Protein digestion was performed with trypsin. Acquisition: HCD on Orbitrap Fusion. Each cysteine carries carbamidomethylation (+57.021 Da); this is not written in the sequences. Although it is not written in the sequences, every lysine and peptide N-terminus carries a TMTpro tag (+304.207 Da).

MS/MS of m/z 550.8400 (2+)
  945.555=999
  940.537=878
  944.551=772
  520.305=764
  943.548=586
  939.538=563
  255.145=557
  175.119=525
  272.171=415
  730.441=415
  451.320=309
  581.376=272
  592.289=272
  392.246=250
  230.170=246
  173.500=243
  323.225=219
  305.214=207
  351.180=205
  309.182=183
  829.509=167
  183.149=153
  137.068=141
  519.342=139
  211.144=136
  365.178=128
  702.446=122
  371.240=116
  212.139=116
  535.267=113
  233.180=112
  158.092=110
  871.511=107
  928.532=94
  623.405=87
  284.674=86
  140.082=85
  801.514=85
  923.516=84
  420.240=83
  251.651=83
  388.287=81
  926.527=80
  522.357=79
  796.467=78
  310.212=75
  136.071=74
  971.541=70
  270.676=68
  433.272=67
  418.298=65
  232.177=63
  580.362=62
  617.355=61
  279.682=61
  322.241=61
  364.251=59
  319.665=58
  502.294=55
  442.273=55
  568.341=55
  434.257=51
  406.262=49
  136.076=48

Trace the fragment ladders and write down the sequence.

The precursor is at m/z 550.8400, its charge is 2+, and its neutral mass is 1099.665 Da.

Here is the y series, read from the C-terminus and starting from water plus a proton (19.018):
y1 175.119: +156.101 = R
y2 272.171: +97.052 = P
y3 371.240: +99.069 = V
y5 581.376: +210.136 = a gap, perhaps L/I + P
Beyond the last y ion, up to the whole peptide (MH+): 519.30 = a gap, perhaps N + T, or Q + S, after taking off the terminal +304.21

For the b series, read from the N-terminus and start from a proton (1.007):
b1 392.246: +391.239 = S with the terminal +304.21
b2 520.305: +128.059 = Q
b3 617.355: +97.050 = P
b4 730.441: +113.086 = L/I
b5 829.509: +99.068 = V
The whole peptide (MH+ - H2O) lies 253.15 above the last b ion, matching a gap, perhaps P + R

The matching sequence is SQPLVPR, which has a calculated mass of 1099.667 Da. Telling L from I takes more than these masses.

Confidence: confident
Marked peaks:
mz,ion
520.305,b2
255.145,y2-NH3
175.119,y1
272.171,y2
730.441,b4
581.376,y5
392.246,b1
305.214,cleaved tag
829.509,b5
702.446,a4
371.240,y3
158.092,y1-NH3
801.514,a5
310.212,internal PLV
617.355,b3
364.251,a1
502.294,b2-H2O